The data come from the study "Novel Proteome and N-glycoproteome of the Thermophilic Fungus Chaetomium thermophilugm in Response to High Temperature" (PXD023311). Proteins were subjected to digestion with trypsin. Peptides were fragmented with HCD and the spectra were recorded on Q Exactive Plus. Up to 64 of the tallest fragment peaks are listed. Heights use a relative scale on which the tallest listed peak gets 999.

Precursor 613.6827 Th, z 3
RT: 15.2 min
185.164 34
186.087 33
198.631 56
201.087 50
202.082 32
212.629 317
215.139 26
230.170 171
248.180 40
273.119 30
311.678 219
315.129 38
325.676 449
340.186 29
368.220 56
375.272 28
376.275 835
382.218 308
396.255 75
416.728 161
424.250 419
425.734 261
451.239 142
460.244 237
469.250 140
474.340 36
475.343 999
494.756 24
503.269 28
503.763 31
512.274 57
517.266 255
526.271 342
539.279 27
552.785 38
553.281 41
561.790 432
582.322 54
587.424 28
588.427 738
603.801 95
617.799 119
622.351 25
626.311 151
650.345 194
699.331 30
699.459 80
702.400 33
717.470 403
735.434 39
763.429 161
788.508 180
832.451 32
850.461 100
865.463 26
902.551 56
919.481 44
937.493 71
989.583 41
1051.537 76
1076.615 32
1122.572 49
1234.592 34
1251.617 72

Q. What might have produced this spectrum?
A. (+229.16)-H(+57.02)PELSSNAELVK(+229.16)
Chance of being right: 90%

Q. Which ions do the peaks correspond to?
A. 186.087 (int NA) | 201.087 (int AE) | 202.082 (int SN) | 212.629 (b1++) | 230.170 (whole tag) | 273.119 (int SNA) | 315.129 (int NAE) | 325.676 (b3++) | 340.186 (int PEL) | 376.275 (y1+) | 382.218 (b4++) | 396.255 (a1+) | 416.728 (b5-H2O++) | 424.250 (b1+) | 425.734 (b5++) | 460.244 (b6-H2O++) | 469.250 (b6++) | 475.343 (y2+) | 517.266 (b7-H2O++) | 526.271 (b7++) | 552.785 (b8-H2O++) | 553.281 (b8-NH3++) | 561.790 (b8++) | 588.427 (y3+) | 617.799 (b9-NH3++) | 622.351 (a3+) | 626.311 (b9++) | 650.345 (b3+) | 699.459 (y4-H2O+) | 717.470 (y4+) | 735.434 (a4+) | 763.429 (b4+) | 788.508 (y5+) | 832.451 (b5-H2O+) | 850.461 (b5+) | 902.551 (y6+) | 919.481 (b6-H2O+) | 937.493 (b6+) | 989.583 (y7+) | 1051.537 (b7+) | 1076.615 (y8+) | 1122.572 (b8+) | 1234.592 (b9-NH3+) | 1251.617 (b9+)

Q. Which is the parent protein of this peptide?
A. Malate dehydrogenase (CTHT_0032190, G0S4Z3, Chaetomium thermophilum), residues 210 to 221.